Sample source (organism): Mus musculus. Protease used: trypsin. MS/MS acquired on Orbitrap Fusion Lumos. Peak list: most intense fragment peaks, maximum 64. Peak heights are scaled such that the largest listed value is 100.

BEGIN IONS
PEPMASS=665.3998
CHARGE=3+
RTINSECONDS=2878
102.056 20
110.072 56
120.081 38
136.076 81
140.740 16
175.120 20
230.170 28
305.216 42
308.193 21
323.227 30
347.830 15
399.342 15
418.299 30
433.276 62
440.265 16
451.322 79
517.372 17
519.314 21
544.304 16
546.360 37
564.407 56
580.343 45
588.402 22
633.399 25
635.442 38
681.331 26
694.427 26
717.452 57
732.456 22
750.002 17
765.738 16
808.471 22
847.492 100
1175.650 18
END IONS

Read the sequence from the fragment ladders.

The precursor appears at m/z 665.3998 with charge 3+; its neutral mass is 1993.178 Da.

y-ion series, C-terminus onward, starting at 19.018 (water plus a proton):
y1 451.322: +432.304 = K(+304.21)
y2 564.407: +113.085 = L/I
y3 635.442: +71.035 = A
Gap between the last y ion and the whole peptide (MH+): 1358.74 = an unresolved gap

b series, N-terminal end first, starting from the mass of a proton (1.007):
b1 433.276: +432.269 = Q with the terminal +304.21
b2 546.360: +113.084 = L/I
b3 633.399: +87.039 = S
b4 732.456: +99.057 = V
b5 847.492: +115.036 = D

From b 847.492, y 635.442 and the neutral mass: 512.26 = an unresolved gap

What the steps support is [TMTpro]-QLSVD[512.26]ALK[TMTpro]; they leave the rest open. L stands for leucine or isoleucine, which have the same mass.

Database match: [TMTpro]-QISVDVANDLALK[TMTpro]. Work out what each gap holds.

512.26 = VANDL (calculated 512.259)
Calculated mass 1993.170 Da; observed 1993.178 Da.

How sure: very high, 99%
Marked peaks: 451.32 y1; 564.41 y2; 635.44 y3; 433.28 b1; 546.36 b2; 633.40 b3; 732.46 b4; 847.49 b5; 305.22 whole tag